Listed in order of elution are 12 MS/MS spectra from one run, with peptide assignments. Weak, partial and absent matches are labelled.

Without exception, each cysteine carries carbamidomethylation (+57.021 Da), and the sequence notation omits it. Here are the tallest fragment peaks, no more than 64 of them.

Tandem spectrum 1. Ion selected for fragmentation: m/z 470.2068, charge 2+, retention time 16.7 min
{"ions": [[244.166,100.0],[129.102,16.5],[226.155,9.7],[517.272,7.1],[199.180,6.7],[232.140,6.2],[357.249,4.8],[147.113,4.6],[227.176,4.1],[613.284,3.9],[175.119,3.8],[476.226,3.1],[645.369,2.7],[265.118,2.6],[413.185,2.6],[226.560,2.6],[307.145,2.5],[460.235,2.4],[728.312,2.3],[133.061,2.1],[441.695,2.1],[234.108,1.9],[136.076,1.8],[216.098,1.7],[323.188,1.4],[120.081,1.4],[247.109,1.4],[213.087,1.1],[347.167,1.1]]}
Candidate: GGPDHWDR
Assignment confidence: 90%
Modifications: none
Elemental formula: C40H54N14O13
Calculated mass: 938.3995 Da
Specificity: one end was not made by the enzyme
Assignments: 175.119 is y1 | 476.226 is y3 | 613.284 is y4 | 307.145 is y4++ | 728.312 is y5 | 413.185 is y6++ | 441.695 is y7++

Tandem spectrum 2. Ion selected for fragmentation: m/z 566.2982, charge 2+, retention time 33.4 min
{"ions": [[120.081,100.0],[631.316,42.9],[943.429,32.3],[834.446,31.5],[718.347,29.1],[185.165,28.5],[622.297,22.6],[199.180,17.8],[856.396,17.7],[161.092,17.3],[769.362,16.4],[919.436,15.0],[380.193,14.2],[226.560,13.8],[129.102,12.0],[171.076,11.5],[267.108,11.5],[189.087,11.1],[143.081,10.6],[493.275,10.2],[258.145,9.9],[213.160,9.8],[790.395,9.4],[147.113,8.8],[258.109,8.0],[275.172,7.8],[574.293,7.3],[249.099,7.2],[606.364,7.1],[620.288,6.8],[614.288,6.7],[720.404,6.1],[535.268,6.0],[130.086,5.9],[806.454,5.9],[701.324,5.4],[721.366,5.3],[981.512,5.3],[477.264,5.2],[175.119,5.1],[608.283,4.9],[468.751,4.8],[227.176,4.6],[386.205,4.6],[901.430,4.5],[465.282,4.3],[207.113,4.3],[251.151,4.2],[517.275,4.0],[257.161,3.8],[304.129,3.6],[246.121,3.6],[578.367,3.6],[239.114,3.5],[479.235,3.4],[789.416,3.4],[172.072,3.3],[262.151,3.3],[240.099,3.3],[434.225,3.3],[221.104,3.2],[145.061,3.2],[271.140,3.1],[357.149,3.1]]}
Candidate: LVEGIGEDTAK
Assignment confidence: 85%
Competing matches: something unlisted, 15%
Modifications: none
Elemental formula: C48H82N12O19
Calculated mass: 1130.5819 Da
Protein match: DNA ligase (ligA, H9UB41)
Residues: 543-553
Protein's organism: Fervidobacterium pennivorans
Specificity: one end was not made by the enzyme
Assignments: 147.113 is y1 | 434.225 is y4 | 620.288 is y6 | 790.395 is y8 | 919.436 is y9 | 213.160 is b2 | 129.102 is y1-H2O | 130.086 is y1-NH3 | 901.430 is y9-H2O | 185.165 is a2

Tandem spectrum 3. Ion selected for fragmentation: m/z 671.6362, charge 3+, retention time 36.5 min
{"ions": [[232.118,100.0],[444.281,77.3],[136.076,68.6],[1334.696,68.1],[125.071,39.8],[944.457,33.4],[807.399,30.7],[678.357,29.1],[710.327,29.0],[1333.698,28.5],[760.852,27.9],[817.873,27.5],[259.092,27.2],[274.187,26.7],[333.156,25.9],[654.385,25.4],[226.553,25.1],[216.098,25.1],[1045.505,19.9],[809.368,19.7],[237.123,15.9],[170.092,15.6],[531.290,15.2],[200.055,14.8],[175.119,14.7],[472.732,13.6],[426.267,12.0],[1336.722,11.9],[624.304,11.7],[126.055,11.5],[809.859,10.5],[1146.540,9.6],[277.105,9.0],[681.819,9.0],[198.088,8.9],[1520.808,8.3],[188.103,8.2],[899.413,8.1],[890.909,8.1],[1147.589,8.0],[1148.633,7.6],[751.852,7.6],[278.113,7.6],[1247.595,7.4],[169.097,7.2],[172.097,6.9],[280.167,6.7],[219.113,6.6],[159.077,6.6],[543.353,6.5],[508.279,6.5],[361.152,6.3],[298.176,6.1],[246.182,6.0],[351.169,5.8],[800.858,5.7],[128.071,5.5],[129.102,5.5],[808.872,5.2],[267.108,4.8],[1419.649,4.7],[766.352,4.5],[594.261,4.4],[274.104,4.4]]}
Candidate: GGTYNTGDTTTHEFGAEVR
Assignment confidence: 99%
Modifications: none
Elemental formula: C84H125N25O33
Calculated mass: 2011.8872 Da
Protein match: Uncharacterized protein (Ferpe_1924, H9UEN0)
Residues: 180-198
Protein's organism: Fervidobacterium pennivorans
Specificity: one end was not made by the enzyme
Assignments: 175.119 is y1 | 274.187 is y2 | 531.290 is y5 | 678.357 is y6 | 807.399 is y7 | 944.457 is y8 | 472.732 is y8++ | 1045.505 is y9 | 1247.595 is y11 | 624.304 is y11++ | 681.819 is y12++ | 1419.649 is y13 | 710.327 is y13++ | 760.852 is y14++ | 817.873 is y15++ | 899.413 is y16++ | 216.098 is b3 | 751.852 is y14-H2O++ | 808.872 is y15-H2O++ | 809.368 is y15-NH3++ | 198.088 is b3-H2O | 361.152 is b4-H2O | 188.103 is a3 | 159.077 is int. GT | 267.108 is int. HE | 274.104 is int. TGD | 278.113 is int. YN | 136.076 is Imm-Y

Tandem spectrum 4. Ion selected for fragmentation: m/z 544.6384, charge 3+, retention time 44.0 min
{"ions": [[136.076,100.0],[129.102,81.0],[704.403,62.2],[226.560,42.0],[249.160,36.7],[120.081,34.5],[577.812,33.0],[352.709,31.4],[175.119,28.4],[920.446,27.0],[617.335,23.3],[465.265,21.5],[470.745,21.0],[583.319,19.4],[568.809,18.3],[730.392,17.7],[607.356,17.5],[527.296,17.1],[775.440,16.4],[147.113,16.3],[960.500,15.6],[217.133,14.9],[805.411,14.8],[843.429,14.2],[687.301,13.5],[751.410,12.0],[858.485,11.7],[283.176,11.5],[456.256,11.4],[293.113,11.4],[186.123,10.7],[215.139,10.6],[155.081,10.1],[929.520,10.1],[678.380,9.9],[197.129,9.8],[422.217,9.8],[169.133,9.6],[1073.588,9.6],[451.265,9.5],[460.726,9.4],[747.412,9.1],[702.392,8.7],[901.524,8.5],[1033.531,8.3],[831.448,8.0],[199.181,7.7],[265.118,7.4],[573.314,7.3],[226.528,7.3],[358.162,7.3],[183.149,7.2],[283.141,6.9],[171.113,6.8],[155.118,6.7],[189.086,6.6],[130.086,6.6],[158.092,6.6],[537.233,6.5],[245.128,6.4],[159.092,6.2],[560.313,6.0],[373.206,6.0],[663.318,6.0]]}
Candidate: IYPGKIEAETGAAAIK
Assignment confidence: 85%
Competing matches: something unlisted, 15%
Modifications: none
Elemental formula: C74H122N18O23
Calculated mass: 1630.8930 Da
Protein match: DNA-directed RNA polymerase subunit beta' (rpoC, H9UF08)
Residues: 453-468
Protein's organism: Fervidobacterium pennivorans
Specificity: one end was not made by the enzyme
Assignments: 147.113 is y1 | 960.500 is y10 | 1073.588 is y11 | 678.380 is y14++ | 129.102 is y1-H2O | 130.086 is y1-NH3 | 249.160 is a2 | 283.176 is int. PGK | 136.076 is Imm-Y

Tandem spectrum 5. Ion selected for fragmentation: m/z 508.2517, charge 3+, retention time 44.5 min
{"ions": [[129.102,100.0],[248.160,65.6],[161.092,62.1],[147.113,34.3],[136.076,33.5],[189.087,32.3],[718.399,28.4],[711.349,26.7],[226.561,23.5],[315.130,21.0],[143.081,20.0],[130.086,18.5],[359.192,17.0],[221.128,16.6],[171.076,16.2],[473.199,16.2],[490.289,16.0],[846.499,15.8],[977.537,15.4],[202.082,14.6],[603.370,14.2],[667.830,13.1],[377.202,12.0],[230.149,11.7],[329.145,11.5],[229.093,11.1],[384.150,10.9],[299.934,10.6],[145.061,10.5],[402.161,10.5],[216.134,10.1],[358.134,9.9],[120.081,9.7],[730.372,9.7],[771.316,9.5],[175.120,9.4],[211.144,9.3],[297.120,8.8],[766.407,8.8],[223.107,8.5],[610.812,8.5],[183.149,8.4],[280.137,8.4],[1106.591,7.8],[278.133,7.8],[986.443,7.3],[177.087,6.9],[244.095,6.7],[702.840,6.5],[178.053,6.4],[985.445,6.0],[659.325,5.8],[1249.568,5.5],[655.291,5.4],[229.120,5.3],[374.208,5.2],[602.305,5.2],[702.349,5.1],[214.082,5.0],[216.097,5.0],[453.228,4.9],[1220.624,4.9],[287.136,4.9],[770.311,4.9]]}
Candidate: TSNNEMKDLLETK
Assignment confidence: 99%
Modifications: none
Elemental formula: C62H107N17O25S
Calculated mass: 1521.7345 Da
Protein match: S-layer protein (Ferpe_1923, H9UEM9)
Residues: 239-251
Protein's organism: Fervidobacterium pennivorans
Specificity: one end was not made by the enzyme
Assignments: 147.113 is y1 | 248.160 is y2 | 377.202 is y3 | 490.289 is y4 | 603.370 is y5 | 718.399 is y6 | 846.499 is y7 | 977.537 is y8 | 1220.624 is y10 | 610.812 is y10++ | 667.830 is y11++ | 711.349 is y12++ | 189.087 is b2 | 129.102 is y1-H2O | 130.086 is y1-NH3 | 230.149 is y2-H2O | 359.192 is y3-H2O | 602.305 is y10-NH3++ | 659.325 is y11-NH3++ | 702.349 is y12-H2O++ | 702.840 is y12-NH3++ | 171.076 is b2-H2O | 161.092 is a2 | 202.082 is int. SN | 229.093 is int. NN | 229.120 is int. DL | 358.134 is int. NNE

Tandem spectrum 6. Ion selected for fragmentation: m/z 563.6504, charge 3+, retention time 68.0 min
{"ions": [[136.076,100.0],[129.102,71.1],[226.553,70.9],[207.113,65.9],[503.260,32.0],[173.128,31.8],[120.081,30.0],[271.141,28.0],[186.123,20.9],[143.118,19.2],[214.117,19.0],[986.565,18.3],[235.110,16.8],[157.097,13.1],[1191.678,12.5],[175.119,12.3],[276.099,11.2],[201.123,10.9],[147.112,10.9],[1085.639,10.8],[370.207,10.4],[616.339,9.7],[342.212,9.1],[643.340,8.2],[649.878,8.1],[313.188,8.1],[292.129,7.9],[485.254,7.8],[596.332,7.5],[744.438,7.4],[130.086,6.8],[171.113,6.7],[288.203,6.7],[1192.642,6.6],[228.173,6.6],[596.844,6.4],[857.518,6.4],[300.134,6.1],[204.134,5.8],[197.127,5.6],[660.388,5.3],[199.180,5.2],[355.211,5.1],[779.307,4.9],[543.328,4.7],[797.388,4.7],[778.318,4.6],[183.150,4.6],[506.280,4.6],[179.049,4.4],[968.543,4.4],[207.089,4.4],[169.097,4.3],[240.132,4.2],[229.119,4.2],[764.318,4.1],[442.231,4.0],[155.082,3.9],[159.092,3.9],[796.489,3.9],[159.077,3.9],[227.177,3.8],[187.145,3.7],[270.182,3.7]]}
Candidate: AYGVNVVEIKLPW[Oxidation]GK
Assignment confidence: 70%
Competing matches: something unlisted, 30%
Assignments: 147.112 is y1 | 204.134 is y2 | 503.260 is y4 | 616.339 is y5 | 744.438 is y6 | 857.518 is y7 | 986.565 is y8 | 1085.639 is y9 | 543.328 is y9++ | 649.878 is y11++ | 235.110 is b2 | 292.129 is b3 | 129.102 is y1-H2O | 130.086 is y1-NH3 | 186.123 is y2-H2O | 968.543 is y8-H2O | 207.113 is a2 | 271.141 is int. GVN | 313.188 is int. VNV | 370.207 is int. GVNV | 442.231 is int. NVVE | 136.076 is Imm-Y | 159.092 is Imm-W

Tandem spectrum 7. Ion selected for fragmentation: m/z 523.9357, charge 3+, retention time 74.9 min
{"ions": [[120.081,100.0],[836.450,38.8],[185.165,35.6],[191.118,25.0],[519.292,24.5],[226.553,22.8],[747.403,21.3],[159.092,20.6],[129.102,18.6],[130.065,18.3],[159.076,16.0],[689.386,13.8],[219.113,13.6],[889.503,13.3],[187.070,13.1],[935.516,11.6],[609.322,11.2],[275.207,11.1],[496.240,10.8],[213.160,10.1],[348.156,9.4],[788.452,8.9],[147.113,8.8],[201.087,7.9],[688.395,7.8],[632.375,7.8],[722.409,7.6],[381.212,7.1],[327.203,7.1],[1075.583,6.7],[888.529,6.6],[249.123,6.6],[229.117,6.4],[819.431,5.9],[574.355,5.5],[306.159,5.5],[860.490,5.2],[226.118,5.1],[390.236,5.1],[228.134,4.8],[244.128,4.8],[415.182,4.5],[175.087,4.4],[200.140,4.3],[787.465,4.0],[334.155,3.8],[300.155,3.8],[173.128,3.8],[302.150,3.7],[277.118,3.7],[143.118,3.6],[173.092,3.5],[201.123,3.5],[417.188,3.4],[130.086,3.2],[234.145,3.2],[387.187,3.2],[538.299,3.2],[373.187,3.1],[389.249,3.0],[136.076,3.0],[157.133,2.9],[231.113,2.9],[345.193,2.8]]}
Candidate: FAEFWTVDAIN[Deamidated]KK
Assignment confidence: 98%
Modifications: deamidation on N11
Elemental formula: C75H108N16O21
Calculated mass: 1568.7875 Da
Protein match: ABC-type dipeptide transport system, periplasmic component (Ferpe_1837, H9UEE5)
Residues: 195-207
Protein's organism: Fervidobacterium pennivorans
Assignments: 147.113 is y1 | 275.207 is y2 | 390.236 is y3 | 574.355 is y5 | 689.386 is y6 | 345.193 is y6++ | 788.452 is y7 | 889.503 is y8 | 1075.583 is y9 | 538.299 is y9++ | 219.113 is b2 | 348.156 is b3 | 129.102 is y1-H2O | 130.086 is y1-NH3 | 191.118 is a2 | 300.155 is int. DAI | 387.187 is int. TVDA | 415.182 is int. DAIN[Deamidated] | 120.081 is Imm-F | 159.092 is Imm-W

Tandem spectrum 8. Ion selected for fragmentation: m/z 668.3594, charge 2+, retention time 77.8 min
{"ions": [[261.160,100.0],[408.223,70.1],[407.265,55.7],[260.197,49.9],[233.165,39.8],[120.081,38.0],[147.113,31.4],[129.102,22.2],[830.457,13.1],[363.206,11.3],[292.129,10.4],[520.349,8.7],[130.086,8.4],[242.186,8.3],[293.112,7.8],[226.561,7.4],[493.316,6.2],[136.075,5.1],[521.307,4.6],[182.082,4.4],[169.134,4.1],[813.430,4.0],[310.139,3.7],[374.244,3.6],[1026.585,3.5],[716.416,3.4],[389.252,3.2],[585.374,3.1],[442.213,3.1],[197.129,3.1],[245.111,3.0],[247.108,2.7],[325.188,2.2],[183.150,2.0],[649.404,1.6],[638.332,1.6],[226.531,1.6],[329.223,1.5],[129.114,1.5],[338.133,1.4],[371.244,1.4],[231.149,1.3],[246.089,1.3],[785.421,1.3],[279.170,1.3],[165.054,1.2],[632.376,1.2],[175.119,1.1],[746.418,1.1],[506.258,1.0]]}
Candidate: not identified

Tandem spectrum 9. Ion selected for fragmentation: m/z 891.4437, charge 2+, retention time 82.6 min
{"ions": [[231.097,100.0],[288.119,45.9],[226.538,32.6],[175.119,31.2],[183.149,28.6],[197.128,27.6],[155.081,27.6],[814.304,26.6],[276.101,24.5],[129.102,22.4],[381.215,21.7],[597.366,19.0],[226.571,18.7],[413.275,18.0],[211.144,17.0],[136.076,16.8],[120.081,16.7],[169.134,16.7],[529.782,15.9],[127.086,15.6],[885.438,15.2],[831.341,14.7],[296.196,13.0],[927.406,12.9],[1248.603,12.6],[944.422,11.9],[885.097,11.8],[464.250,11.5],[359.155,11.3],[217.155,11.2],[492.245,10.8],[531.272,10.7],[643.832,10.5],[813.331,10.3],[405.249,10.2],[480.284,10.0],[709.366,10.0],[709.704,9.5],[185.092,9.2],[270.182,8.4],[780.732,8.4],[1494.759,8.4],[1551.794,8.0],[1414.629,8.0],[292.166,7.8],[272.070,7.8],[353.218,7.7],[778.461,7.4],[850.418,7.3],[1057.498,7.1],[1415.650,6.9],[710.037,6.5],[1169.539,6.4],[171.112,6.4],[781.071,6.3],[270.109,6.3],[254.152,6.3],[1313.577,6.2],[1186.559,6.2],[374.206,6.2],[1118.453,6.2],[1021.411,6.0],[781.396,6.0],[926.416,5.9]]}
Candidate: YKLPLYITENGMAGPD
Assignment confidence: 80%
Competing matches: something unlisted, 20%
Assignments: 231.097 is y2 | 288.119 is y3 | 359.155 is y4 | 292.166 is b2 | 405.249 is b3 | 778.461 is b6 | 1494.759 is b13 | 1551.794 is b14 | 270.109 is y3-H2O | 597.366 is b5-H2O | 374.206 is int. PLY | 136.076 is Imm-Y

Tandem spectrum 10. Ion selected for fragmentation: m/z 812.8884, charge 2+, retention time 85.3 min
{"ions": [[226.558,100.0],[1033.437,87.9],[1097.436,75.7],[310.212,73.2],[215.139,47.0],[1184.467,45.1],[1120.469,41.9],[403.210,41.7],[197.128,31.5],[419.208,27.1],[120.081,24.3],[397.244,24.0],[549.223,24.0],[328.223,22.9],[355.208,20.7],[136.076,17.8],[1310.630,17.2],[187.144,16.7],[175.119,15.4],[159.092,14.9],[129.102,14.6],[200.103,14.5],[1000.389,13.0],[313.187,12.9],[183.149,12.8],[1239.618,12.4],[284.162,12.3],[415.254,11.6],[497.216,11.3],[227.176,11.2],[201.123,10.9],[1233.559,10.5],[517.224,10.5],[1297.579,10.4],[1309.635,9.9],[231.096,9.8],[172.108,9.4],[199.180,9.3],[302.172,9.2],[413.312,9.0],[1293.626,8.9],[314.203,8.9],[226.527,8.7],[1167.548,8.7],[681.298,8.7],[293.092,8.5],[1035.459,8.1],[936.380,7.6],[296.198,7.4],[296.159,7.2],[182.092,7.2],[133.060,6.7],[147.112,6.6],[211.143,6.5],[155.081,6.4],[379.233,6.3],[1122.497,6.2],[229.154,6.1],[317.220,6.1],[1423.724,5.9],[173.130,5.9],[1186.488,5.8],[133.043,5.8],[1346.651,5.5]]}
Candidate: LTLLSPGM[Oxidation]DYDPMR
Assignment confidence: 98%
Modifications: oxidation on M8
Elemental formula: C70H113N17O23S2
Calculated mass: 1623.7637 Da
Protein match: ABC-type dipeptide transport system, periplasmic component (Ferpe_1462, H9UDD8)
Residues: 439-452
Protein's organism: Fervidobacterium pennivorans
Specificity: one end was not made by the enzyme
Assignments: 175.119 is y1 | 403.210 is y3 | 681.298 is y5 | 1000.389 is y8 | 1097.436 is y9 | 549.223 is y9++ | 1184.467 is y10 | 215.139 is b2 | 328.223 is b3 | 1033.437 is y9-CH4SO | 517.224 is y9-CH4SO++ | 1120.469 is y10-CH4SO | 1233.559 is y11-CH4SO | 197.128 is b2-H2O | 310.212 is b3-H2O | 187.144 is a2 | 415.254 is int. TLLS | 136.076 is Imm-Y

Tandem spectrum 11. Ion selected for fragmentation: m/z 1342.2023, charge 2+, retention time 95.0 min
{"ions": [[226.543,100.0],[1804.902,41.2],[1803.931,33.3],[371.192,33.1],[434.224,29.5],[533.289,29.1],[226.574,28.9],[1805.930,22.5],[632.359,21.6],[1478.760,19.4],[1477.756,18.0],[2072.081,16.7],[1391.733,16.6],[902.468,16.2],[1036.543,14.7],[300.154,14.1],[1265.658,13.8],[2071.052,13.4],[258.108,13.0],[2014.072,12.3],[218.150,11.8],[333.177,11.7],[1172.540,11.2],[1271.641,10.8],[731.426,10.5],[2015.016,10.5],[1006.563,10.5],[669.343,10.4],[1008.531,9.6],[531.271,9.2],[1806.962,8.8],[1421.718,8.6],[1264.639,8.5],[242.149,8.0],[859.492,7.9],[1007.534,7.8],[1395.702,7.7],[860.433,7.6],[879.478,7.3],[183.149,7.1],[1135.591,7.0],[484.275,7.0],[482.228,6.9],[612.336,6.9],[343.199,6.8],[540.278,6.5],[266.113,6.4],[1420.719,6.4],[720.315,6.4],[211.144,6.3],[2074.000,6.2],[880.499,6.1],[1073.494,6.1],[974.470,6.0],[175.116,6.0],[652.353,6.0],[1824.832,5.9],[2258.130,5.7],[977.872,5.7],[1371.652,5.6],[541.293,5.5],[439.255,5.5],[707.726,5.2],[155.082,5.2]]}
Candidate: LDAALQGPLPTQGGVEEFQVVVTDAK as its M+1 isotope
Assignment confidence: 99%
Modifications: none
Elemental formula: C119H192N30O40
Calculated mass: 2681.3912 Da
Protein match: Fervidolysin (fls, Q93LQ6)
Residues: 461-486
Protein's organism: Fervidobacterium pennivorans
Assignments: 218.150 is y2 | 333.177 is y3 | 434.224 is y4 | 533.289 is y5 | 632.359 is y6 | 731.426 is y7 | 859.492 is y8 | 1006.563 is y9 | 1135.591 is y10 | 1264.639 is y11 | 1420.719 is y13 | 1477.756 is y14 | 1803.931 is y17 | 902.468 is y17++ | 2014.072 is y19 | 1007.534 is y19++ | 2071.052 is y20 | 300.154 is b3 | 371.192 is b4 | 484.275 is b5 | 612.336 is b6 | 879.478 is b9 | 1805.930 is b18-H2O | 343.199 is a4 | 155.082 is int. GP | 183.149 is int. PL-CO | 211.144 is int. PL | 242.149 is int. LQ | 258.108 is int. DAA | 540.278 is int. PTQGGV | 1421.718 is y13 iso1 | 1478.760 is y14 iso1

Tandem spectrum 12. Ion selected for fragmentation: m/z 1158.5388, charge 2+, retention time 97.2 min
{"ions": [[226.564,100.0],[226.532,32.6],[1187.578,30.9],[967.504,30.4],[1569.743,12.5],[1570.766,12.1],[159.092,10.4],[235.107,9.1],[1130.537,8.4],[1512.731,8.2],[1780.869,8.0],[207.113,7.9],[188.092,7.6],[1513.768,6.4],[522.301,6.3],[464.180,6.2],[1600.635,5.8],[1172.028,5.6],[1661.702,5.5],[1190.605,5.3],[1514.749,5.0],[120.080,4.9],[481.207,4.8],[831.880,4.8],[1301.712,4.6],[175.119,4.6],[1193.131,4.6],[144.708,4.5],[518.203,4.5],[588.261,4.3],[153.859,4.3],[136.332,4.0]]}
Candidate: SFWDPNGPDIGYPNAYYALR
Assignment confidence: 90%
Modifications: none
Elemental formula: C109H146N26O31
Calculated mass: 2315.0647 Da
Protein match: Alpha-galactosidase (Ferpe_0846, H9UBR9)
Residues: 394-413
Protein's organism: Fervidobacterium pennivorans
Specificity: one end was not made by the enzyme
Assignments: 175.119 is y1 | 522.301 is y4 | 967.504 is y8 | 1187.578 is y10 | 1512.731 is y13 | 1569.743 is y14 | 1780.869 is y16 | 235.107 is b2 | 518.203 is b4-H2O | 207.113 is a2 | 120.080 is Imm-F | 159.092 is Imm-W

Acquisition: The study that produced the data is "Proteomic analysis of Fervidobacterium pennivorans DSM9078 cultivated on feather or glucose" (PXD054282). The sample was sourced from Fervidobacterium pennivorans DSM 9078. Sample conditions: strain: DSM 9078; genome: CP003260. The protease here was trypsin. The spectra were recorded on Orbitrap Exploris 480.